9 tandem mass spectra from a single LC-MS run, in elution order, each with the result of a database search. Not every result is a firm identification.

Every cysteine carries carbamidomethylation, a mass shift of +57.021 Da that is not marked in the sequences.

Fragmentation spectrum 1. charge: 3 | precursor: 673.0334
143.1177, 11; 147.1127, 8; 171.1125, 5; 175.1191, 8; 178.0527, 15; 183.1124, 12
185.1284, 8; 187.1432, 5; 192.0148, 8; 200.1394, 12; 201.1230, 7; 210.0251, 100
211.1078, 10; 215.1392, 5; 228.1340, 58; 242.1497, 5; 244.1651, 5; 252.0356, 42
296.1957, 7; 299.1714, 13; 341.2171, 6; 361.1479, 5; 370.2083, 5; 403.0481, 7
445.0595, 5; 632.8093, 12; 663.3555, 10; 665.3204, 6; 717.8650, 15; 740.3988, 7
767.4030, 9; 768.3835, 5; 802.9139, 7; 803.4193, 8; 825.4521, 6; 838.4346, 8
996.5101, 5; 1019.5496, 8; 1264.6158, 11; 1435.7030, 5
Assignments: y1 (147.11), y7 (825.45), y9 (1019.55), y12 (1264.62), y12++ (632.81), y14++ (717.87), y15++ (767.40), y16++ (802.91), y17++ (838.43), b2 (228.13), b3 (341.22), b2-NH3 (211.11), a2 (200.14), int AAV (242.15), int NIA (299.17), int NIAA (370.21), y16++ isotope (803.42)
Interpretation: LNIAAVGIGGMGHTNINHVK isolated at M+1
Posterior probability: 0.90
Explained intensity: 41%; Bonds covered: 9 of 19; Neutral mass: 2016.078 Da (M+1 peak)

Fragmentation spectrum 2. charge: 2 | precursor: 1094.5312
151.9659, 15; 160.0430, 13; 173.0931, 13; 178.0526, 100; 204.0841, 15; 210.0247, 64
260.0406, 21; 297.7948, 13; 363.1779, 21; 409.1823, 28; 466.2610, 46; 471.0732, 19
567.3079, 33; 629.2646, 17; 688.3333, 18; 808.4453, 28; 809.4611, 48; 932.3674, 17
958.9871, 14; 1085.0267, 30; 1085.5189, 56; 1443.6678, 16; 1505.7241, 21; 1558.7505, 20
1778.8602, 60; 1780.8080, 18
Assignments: y4 (466.26), y5 (567.31), y8 (808.45), y15 (1558.75), y17 (1778.86), b4 (409.18), b6 (629.26), a2 (173.09), p-H2O++ (1085.03), p-NH3++ (1085.52)
Interpretation: EAAHGYSSYGN[+0.9840]QIGLATGYVK isolated at M+1
Posterior probability: 0.45
Could also be: EAAHGYSSYGNQIGLATGYVK isolated at M+2 - 0.30; EAAHGYSSYGNQ[+0.9840]IGLATGYVK isolated at M+1 - 0.10
The extra dalton could be deamidation or an isotope peak.
Neutral mass: 2187.048 Da (M+1 peak)

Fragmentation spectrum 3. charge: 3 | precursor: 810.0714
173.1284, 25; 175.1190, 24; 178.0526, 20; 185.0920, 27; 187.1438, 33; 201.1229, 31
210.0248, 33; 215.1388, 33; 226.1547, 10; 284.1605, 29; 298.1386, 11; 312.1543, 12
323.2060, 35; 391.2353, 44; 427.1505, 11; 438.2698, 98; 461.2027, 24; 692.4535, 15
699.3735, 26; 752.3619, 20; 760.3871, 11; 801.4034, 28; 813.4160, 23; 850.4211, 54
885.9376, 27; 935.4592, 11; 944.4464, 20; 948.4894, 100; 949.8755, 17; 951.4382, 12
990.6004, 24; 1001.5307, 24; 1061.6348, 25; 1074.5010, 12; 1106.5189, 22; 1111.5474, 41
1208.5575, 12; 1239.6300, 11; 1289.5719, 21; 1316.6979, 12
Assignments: y1 (175.12), y9 (948.49), y10 (1111.55), y11 (1239.63), y15++ (850.42), y16++ (885.94), y17++ (935.46), b5-H2O (427.15), int PYAE (461.20), int PYAEKY (752.36)
Interpretation: ASGNDIVAPYAEKYPNSTFVAGR isolated at M+1
Posterior probability: 0.90
Explained intensity: 30%; Bonds covered: 7 of 22; Neutral mass: 2427.192 Da (M+1 peak)

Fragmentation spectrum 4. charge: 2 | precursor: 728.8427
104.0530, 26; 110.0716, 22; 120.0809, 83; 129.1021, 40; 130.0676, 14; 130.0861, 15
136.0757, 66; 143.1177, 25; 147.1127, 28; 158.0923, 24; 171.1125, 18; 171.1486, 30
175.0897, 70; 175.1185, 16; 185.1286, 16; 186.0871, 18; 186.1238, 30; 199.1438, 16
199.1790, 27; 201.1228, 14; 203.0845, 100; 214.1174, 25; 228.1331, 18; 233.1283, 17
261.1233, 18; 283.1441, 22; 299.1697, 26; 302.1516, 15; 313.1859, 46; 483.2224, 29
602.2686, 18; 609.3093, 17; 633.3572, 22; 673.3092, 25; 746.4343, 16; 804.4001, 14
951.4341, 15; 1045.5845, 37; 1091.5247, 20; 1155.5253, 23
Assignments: y4 (483.22), y7 (804.40), y8 (951.43), y10 (1155.53), b2 (203.08), b3 (302.15), y10-CH4SO (1091.52), a2 (175.09), int AV-CO (143.12), int AV (171.11), int LA (185.13), int AVG (228.13), int M[+15.9949]L (261.12), Imm-M (104.05), Imm-H (110.07), Imm-F (120.08), Imm-Y (136.08)
Interpretation: MAVGFM[+15.9949]LAHPYGF
Posterior probability: 0.80
Could also be: something else - 0.20
Neutral mass: 1455.671 Da

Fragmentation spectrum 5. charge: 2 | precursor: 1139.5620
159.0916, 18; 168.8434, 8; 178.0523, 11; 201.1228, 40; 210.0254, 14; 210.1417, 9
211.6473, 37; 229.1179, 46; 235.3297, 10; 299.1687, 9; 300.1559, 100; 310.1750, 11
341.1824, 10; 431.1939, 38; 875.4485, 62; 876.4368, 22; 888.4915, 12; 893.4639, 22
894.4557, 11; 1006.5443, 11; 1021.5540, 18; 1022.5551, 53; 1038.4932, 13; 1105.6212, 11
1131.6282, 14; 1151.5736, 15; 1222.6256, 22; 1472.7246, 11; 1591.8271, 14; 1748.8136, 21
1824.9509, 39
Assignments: y2 (310.18), y7 (875.45), y8 (1038.49), y9 (1151.57), y10 (1222.63), y12 (1472.72), b2 (229.12), b3 (300.16), b4 (431.19), a2 (201.12)
Interpretation: DIAMVFQSYALYPHMTVYK isolated at M+1
Posterior probability: 0.90
Could also be: DIAMVFQ[+0.9840]SYALYPHMTVYK - 0.05
The extra dalton could be deamidation or an isotope peak.
Explained intensity: 49%; Bonds covered: 9 of 18; Neutral mass: 2277.109 Da (M+1 peak)

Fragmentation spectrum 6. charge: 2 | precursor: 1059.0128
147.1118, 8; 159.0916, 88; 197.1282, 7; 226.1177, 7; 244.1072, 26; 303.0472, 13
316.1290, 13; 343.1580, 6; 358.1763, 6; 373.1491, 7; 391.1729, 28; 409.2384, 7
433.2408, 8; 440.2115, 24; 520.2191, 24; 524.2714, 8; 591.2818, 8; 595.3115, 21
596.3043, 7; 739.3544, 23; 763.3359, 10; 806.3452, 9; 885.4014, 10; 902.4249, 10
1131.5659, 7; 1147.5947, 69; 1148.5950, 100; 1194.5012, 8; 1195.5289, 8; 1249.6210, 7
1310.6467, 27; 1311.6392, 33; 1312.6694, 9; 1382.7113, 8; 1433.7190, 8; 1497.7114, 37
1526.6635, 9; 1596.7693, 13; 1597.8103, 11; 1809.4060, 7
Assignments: y1 (147.11), y3 (409.24), y4 (524.27), y5 (595.31), y10 (1148.60), y11 (1311.64), y12 (1382.71), y13 (1497.71), y14 (1596.77), b3 (391.17), b4 (520.22), y10-NH3 (1131.57), int PV (197.13), int GW (244.11), int WE (316.13), int GWE (373.15), Imm-W (159.09)
Interpretation: FGWEVDAYPVN[+0.9840]EIADYVK isolated at M+1
Posterior probability: 0.85
Could also be: something else - 0.15
Explained intensity: 59%; Bonds covered: 10 of 17; Neutral mass: 2116.011 Da (M+1 peak)

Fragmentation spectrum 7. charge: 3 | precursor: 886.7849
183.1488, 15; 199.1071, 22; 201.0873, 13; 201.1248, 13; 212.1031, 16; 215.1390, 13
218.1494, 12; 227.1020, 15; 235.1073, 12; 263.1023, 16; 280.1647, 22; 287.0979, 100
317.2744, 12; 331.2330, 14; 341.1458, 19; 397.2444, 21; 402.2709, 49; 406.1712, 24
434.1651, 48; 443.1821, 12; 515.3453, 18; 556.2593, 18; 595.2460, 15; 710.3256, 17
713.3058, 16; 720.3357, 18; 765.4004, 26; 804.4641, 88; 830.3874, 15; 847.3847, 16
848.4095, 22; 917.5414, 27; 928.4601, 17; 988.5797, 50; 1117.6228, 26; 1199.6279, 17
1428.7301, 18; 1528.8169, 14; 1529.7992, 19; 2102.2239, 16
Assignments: y2 (218.15), y3 (331.23), y4 (402.27), y8 (804.46), y9 (917.54), y10 (988.58), y11 (1117.62), y15 (1528.82), b3 (287.10), b4 (434.17), y2-NH3 (201.12), a4 (406.17), int PT (199.11), int AE (201.09), int PN (212.10), int PE (227.10), int NPE (341.15), int PTVV (397.24)
Interpretation: DGNFPTVVSPNPENAEALSMAIALAK isolated at M+2
Posterior probability: 0.70
Could also be: DGNFPTVVSPNPEN[+0.9840]AEALSMAIALAK isolated at M+1 - 0.15
The extra dalton could be deamidation or an isotope peak.
Neutral mass: 2657.333 Da (M+2 peak)

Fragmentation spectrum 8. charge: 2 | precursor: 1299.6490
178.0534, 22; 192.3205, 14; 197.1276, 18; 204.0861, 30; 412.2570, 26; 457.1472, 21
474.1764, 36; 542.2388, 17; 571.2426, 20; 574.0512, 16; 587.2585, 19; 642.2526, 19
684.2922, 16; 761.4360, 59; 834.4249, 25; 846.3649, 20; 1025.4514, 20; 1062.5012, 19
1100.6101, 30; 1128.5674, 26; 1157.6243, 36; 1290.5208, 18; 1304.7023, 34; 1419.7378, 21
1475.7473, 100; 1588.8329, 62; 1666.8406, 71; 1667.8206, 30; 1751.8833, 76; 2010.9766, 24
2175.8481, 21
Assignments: y7 (761.44), y10 (1100.61), y11 (1157.62), y12 (1304.70), y14 (1475.75), y15 (1588.83), y16 (1751.88), y18 (2010.98), b5 (474.18), b6 (587.26), b8 (846.36), b5-NH3 (457.15)
Interpretation: AGCNALCVYLGNFGPEISETLLAK isolated at M+1
Posterior probability: 0.90
Explained intensity: 54%; Bonds covered: 9 of 23; Neutral mass: 2597.283 Da (M+1 peak)

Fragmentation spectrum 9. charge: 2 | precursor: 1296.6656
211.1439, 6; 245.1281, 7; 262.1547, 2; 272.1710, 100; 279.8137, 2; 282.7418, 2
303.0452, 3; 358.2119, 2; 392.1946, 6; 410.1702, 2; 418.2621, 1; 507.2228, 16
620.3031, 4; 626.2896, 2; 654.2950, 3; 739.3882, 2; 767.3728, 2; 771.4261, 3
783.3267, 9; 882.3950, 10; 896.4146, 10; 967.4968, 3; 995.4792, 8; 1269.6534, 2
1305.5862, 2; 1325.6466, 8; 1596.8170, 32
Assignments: y2 (272.17), y7 (771.43), y15 (1596.82), b2 (211.14), b3 (358.21), b5 (620.30), b6 (767.37), b7 (896.41), b8 (995.48), int PF (245.13), int PFF (392.19), int FFD (410.17), int PFFD (507.22), int PFFDFE (783.33)
Interpretation: IPFFDFEVPTELNGVDTGILDPR isolated at M+1
Posterior probability: 0.90
Explained intensity: 83%; Bonds covered: 8 of 22; Neutral mass: 2591.317 Da (M+1 peak)

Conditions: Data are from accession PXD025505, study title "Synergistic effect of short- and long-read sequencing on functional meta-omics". Conditions of this sample: organism: human gut metagenome; material: feces; clinical group: healthy; extract: protein fraction from sequential DNA/RNA/protein extraction, in-gel tryptic digest. The peptides come from proteins digested with trypsin. What were the spectra measured on? Q Exactive HF.